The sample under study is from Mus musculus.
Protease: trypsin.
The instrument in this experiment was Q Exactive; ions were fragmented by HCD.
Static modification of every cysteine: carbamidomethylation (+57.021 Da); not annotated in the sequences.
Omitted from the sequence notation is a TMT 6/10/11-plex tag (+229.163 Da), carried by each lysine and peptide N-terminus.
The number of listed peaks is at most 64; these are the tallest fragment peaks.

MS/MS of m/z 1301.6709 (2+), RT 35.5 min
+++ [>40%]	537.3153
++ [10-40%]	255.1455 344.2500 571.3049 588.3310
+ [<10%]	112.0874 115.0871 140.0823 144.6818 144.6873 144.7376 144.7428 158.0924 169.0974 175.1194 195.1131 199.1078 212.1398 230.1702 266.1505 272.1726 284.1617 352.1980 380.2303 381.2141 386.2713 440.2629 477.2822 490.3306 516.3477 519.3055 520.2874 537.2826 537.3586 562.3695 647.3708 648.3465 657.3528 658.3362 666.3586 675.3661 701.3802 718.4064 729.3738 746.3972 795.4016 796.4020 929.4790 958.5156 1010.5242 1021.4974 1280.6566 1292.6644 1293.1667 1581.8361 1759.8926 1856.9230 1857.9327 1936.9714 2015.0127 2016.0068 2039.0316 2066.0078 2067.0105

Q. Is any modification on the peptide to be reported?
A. Modifications to report: none.

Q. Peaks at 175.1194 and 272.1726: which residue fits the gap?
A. The step is 97.0532; proline (P) has residue mass 97.0528 and matches it.

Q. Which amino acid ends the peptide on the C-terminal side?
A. Arginine (R).

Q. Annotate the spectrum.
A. 175.1194 is y1, 272.1726 is y2, 440.2629 is y4, 537.3153 is y5, 666.3586 is y6, 795.4016 is y7, 1021.4974 is y9, 1759.8926 is y17, 2015.0127 is y20, 386.2713 is b1, 588.3310 is b3, 675.3661 is b4, 746.3972 is b5, 1581.8361 is b14, 1936.9714 is b17, 158.0924 is y1-17, 255.1455 is y2-17, 520.2874 is y5-17, 648.3465 is y6-18, 571.3049 is b3-17, 657.3528 is b4-18, 658.3362 is b4-17, 729.3738 is b5-17, 647.3708 is a4, 718.4064 is a5, 1293.1667 is p-17^2+, 169.0974 is int(AP), 195.1131 is int(PP), 266.1505 is int(APP), 284.1617 is int(SPV), 381.2141 is int(PSPV), 112.0874 is immonium R-17, 230.1702 is cleaved tag

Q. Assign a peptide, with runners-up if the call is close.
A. RSDSAPPSPVSATVPEEEPPAPR
Confidence in the match: 99%
Competing matches: none close

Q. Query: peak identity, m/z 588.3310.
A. m/z: 588.3310 | Ion: b3 | Description: the first 3 residues (RSD), charge 1+